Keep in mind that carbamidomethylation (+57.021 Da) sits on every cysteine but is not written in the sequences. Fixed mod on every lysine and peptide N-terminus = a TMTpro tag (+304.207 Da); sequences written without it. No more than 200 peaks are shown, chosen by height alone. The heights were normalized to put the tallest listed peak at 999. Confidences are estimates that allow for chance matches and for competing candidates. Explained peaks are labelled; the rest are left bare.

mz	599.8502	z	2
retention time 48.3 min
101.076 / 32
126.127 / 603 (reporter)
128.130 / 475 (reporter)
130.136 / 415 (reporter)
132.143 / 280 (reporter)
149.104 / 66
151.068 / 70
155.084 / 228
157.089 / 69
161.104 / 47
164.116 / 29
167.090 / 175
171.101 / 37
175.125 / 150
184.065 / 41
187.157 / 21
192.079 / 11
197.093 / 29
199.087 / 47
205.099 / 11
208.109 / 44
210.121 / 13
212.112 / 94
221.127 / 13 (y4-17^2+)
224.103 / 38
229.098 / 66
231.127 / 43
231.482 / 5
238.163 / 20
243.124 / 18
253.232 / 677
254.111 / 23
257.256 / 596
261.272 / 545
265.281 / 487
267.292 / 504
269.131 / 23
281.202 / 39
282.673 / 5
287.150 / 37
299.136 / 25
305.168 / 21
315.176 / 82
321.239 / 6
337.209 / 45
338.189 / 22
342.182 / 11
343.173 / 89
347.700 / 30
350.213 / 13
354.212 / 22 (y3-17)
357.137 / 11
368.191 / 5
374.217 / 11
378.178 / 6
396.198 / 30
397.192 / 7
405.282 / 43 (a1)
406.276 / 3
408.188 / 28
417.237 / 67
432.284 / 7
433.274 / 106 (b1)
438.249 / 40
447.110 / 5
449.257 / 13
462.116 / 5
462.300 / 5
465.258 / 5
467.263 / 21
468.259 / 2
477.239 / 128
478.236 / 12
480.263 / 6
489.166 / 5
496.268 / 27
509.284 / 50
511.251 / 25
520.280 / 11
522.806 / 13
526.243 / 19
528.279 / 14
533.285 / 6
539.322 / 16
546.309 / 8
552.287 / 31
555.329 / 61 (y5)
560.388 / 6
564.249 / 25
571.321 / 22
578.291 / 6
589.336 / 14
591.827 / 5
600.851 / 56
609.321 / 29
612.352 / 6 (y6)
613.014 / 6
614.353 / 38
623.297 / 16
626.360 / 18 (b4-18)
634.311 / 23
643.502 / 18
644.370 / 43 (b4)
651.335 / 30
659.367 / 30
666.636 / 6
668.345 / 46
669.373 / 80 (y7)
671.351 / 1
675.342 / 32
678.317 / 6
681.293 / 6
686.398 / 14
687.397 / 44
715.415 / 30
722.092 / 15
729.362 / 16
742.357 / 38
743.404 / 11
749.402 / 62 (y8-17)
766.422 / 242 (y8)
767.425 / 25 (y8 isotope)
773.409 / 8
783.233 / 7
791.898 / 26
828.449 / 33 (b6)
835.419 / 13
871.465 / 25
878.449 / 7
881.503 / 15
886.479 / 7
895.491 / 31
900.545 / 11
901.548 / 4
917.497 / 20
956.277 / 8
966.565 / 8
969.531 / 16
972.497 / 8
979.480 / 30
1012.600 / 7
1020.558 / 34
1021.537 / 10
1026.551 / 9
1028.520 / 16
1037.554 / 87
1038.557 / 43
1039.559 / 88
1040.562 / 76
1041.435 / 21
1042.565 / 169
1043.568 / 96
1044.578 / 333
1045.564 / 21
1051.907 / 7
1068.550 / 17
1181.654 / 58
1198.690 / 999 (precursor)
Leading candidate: QPGGPSVPR, 90%
Precursor error: +5.7 ppm
Matched intensity: 33%
Cleavages seen: 5 of 8
Another precursor seems to contribute: EVPGPAGGGR (2+), giving y8 at 668.345, b4 at 687.397, b8 at 969.531, b9 at 1026.551

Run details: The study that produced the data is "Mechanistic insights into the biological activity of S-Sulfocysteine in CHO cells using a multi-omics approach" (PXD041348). The sample derives from Cricetulus griseus. Recorded for this sample: run type: fraction series; strain: CHO-K1 GS; material: cells; extract: tryptic peptides, high pH reversed-phase fraction; fraction: fraction 2. Protease: trypsin. Recorded on timsTOF Pro.